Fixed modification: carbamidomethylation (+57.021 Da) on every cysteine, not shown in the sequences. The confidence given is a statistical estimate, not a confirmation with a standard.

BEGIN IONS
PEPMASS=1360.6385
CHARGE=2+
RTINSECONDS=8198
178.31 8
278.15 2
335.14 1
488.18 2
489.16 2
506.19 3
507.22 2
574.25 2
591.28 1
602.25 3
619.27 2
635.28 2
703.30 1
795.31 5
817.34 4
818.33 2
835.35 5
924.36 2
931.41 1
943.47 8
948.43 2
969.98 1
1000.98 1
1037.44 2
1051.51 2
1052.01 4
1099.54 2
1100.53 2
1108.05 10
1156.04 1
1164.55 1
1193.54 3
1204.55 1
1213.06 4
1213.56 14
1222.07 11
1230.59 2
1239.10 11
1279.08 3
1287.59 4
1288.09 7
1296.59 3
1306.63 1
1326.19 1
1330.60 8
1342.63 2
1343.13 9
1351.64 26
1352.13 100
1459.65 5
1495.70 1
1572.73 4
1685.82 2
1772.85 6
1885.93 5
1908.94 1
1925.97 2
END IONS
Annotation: 278.15 [y2 +MK], 507.22 [y4 +ND], 635.28 [y6 +GA], 795.31 [y7 +C], 924.36 [y8 +E], 1037.44 [y9 +L], 1193.54 [y10 +R], 1330.60 [y11 +H], 1459.65 [y12 +E], 1572.73 [y13 +L], 1685.82 [y14 +L], 1772.85 [y15 +S], 1885.93 [y16 +I], 943.47 [y16(2+)], 1000.98 [y17(2+) +D], 1051.51 [y18(2+) +T], 1108.05 [y19(2+) +I], 1239.10 [y21(2+) +FN[Deamidated]], 506.19 [b4], 619.27 [b5 +I], 835.35 [b7 +TD], 948.43 [b8 +I], 1925.97 [b16], 1164.55 [b20(2+)], 1222.07 [b21(2+) +D], 1287.59 [b22(2+) +M], 1099.54 [y19-NH3(2+)], 1230.59 [y21-NH3(2+)], 1288.09 [y22-NH3(2+)], 488.18 [b4-H2O], 489.16 [b4-NH3], 602.25 [b5-NH3], 703.30 [b6-NH3], 817.34 [b7-H2O], 818.33 [b7-NH3], 931.41 [b8-NH3], 1908.94 [b16-NH3], 1156.04 [b20-NH3(2+)], 1213.06 [b21-H2O(2+)], 1213.56 [b21-NH3(2+)], 1279.08 [b22-NH3(2+)], 591.28 [a5], 1351.64 [p-H2O(2+)], 1352.13 [p-NH3(2+)], 1052.01 [y18(2+) 13C]
Match: QDFN[Deamidated]ITDISLLEHRLECGANDMK
Certainty: 98%
Modifications: deamidation on N4 | Chemical formula: C114H182N32O41S2 | Calculated monoisotopic mass: 2719.2582 Da | Explained intensity: 90% | Bond coverage: 19 of 22 | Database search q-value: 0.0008

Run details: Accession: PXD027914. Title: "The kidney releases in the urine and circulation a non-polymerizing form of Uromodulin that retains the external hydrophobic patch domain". Sample source (organism): Homo sapiens. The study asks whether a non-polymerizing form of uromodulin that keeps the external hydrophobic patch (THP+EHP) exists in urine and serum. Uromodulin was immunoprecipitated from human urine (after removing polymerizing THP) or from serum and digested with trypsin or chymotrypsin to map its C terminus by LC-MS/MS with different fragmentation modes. Sample details: method: Orbitrap Fusion Lumos, trypsin digest, EThcD. Digestion was done with trypsin. For these spectra the fragmentation method was HCD.